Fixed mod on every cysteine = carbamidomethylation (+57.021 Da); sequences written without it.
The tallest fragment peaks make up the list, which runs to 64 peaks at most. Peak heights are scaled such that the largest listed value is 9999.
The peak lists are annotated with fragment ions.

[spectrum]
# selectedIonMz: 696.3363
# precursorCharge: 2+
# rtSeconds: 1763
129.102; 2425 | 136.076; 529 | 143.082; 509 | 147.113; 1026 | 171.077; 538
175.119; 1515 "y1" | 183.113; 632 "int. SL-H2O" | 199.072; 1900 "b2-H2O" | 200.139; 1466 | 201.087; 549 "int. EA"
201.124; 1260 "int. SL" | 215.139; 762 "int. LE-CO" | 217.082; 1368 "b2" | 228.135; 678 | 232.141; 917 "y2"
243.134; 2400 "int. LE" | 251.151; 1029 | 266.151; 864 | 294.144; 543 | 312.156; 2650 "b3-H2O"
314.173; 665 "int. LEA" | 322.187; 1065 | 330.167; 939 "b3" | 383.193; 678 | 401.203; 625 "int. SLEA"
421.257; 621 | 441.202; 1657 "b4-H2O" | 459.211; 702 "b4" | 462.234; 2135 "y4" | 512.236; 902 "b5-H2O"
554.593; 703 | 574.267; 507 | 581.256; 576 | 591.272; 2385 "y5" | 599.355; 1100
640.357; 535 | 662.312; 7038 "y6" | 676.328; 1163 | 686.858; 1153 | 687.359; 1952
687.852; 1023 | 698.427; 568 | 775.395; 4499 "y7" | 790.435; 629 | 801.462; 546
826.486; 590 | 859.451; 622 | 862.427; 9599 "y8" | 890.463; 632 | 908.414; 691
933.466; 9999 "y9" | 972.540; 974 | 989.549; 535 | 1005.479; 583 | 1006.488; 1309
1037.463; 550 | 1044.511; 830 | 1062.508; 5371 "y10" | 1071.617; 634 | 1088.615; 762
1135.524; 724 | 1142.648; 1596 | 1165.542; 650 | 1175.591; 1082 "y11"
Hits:
#1 Q(+0.98)SLEASLAETEGR (confidence 99%)
Calculated mass: 1390.6576 Da
Precursor error: +0.3 ppm
Matched intensity: 64%
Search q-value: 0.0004
Protein: Keratin, type I cytoskeletal 10 (KRT10, P13645)
Species: Homo sapiens

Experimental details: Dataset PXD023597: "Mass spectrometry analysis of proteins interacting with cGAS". The analysed material came from Homo sapiens. Recorded for this sample: strain: HEK293A; material: cell lysate immunoprecipitate; extract: S-protein agarose pull-down, SDS-PAGE gel slices, trypsin digest. The protein sample was treated with trypsin for digestion. Fragmentation: HCD; instrument: LTQ Orbitrap Elite.